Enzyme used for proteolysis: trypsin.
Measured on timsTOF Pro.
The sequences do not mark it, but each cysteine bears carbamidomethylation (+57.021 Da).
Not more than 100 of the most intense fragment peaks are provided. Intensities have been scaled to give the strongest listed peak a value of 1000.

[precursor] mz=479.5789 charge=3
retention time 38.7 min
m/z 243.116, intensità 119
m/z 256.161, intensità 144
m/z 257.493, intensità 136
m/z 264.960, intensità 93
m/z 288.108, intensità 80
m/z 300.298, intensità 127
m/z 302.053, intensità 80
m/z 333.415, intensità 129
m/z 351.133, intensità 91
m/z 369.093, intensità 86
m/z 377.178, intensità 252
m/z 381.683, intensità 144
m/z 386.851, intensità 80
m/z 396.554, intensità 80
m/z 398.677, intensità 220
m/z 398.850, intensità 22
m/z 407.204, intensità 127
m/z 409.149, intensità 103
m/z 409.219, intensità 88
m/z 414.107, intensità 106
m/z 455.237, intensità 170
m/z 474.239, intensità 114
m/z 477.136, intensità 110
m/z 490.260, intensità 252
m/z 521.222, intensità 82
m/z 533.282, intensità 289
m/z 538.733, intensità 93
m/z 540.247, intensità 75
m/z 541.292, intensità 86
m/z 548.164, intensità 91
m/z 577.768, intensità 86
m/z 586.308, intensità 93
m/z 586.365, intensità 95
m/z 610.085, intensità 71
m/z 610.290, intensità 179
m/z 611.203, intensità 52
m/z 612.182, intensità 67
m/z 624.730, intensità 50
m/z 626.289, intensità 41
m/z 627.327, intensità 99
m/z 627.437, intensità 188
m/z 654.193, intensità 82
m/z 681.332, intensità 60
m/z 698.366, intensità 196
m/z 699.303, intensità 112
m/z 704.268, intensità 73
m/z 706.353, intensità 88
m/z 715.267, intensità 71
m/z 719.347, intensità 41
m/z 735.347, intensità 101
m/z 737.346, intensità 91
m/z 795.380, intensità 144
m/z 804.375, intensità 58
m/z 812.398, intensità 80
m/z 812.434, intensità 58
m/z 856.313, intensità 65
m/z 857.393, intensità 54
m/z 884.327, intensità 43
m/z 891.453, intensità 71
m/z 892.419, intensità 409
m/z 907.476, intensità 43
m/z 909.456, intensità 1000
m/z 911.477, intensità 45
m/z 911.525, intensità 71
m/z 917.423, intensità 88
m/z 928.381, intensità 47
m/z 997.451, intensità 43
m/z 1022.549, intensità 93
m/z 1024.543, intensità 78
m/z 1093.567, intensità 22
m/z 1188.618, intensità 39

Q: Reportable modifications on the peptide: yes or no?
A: None.

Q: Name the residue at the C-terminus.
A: R = arginine.

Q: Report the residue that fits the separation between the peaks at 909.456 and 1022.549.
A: Measured gap 113.093 versus residue mass 113.084: a match to leucine or isoleucine (L/I).

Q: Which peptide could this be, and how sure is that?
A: GPPYLPNAHLSDR, confident, 99%

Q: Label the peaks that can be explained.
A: 377.178 -> y3, 409.219 -> internal-AHLS, 455.237 -> y8 2+, 474.239 -> b9 2+, 490.260 -> y4, 533.282 -> internal-PNAHL, 610.290 -> y5-NH3, 627.327 -> y5, 681.332 -> y6-NH3, 698.366 -> y6, 795.380 -> y7-NH3, 812.398 -> y7, 891.453 -> y8-H2O, 892.419 -> y8-NH3, 909.456 -> y8, 1022.549 -> y9

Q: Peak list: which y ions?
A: y3, y4, y5, y6, y7, y8 and y9.

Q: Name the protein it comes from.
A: Sushi domain-containing protein (GSONMT00061149001, A0A060WS00, Oncorhynchus mykiss), residues 221 to 233 (not unique: other genes encoding it, 2).